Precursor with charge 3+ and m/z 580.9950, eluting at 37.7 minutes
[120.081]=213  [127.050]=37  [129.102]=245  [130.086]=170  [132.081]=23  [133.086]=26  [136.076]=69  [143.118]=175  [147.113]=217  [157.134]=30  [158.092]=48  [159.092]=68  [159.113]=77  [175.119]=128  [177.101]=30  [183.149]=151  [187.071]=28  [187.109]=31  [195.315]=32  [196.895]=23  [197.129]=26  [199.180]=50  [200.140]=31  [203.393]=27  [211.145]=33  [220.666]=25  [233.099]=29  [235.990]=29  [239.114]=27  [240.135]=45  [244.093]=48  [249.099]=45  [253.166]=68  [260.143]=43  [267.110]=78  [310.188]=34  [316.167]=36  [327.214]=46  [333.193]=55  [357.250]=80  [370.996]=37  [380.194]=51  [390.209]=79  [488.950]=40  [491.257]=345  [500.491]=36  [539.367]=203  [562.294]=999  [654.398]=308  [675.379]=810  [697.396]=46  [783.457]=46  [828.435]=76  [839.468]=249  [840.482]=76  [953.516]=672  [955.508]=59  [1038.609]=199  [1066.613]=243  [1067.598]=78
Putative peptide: (cam)-IRVLDQGNIIATSAGR
Match confidence: fair
Competing matches: nothing close
Matched peaks:
- y_1, 175.119
- y_4, 390.209
- y_5, 491.257
- y_6, 562.294
- y_7, 675.379
- b_2, 327.214
- b_4, 539.367
- b_5, 654.398
- b_7, 839.468
- b_8, 953.516
- y_1-NH3, 158.092
- b_2-NH3, 310.188
- a_1, 143.118
- internal-DQ, 244.093

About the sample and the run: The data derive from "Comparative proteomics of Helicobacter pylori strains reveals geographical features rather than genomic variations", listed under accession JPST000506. Sample details: organism: Helicobacter pylori. The protease here was trypsin.